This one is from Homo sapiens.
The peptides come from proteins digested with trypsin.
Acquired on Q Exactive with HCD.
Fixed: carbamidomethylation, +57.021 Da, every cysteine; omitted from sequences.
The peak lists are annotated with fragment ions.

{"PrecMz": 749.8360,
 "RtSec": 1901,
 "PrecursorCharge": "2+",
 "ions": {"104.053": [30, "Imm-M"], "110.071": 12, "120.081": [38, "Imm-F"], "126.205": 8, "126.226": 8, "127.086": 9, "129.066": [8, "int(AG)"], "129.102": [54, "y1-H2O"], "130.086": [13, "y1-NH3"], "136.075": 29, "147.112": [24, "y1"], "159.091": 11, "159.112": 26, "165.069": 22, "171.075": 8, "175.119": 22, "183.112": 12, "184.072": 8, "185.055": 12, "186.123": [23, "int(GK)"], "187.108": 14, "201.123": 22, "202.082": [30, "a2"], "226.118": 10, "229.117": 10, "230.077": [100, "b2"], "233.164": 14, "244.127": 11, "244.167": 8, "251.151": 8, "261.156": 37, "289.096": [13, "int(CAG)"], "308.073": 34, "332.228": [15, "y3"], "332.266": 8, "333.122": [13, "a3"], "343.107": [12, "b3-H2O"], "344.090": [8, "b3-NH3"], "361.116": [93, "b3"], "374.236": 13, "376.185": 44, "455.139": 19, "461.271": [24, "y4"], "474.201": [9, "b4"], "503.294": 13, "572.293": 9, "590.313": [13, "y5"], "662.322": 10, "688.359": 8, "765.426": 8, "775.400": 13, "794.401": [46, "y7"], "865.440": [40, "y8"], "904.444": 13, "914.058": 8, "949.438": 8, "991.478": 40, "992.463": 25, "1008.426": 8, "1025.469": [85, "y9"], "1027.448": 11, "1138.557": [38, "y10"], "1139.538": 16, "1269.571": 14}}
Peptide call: NDMLCAGFEEGKK
How sure: very strong, 99%
Mods: only the fixed ones | Chemical formula: C62H99N17O22S2 | Calculated mass: 1497.6592 Da | Error: -1.2 ppm | Share of listed intensity explained: 53% | Cleavages seen: 9 of 12 | Protein match: Serine protease 27 (PRSS27, Q9BQR3) | Position in protein: 210-222 | Organism: Homo sapiens | Measured neutral mass: 1497.657 Da | Residues whose order the peaks leave open: N1-D2, G7-F8, G11-K12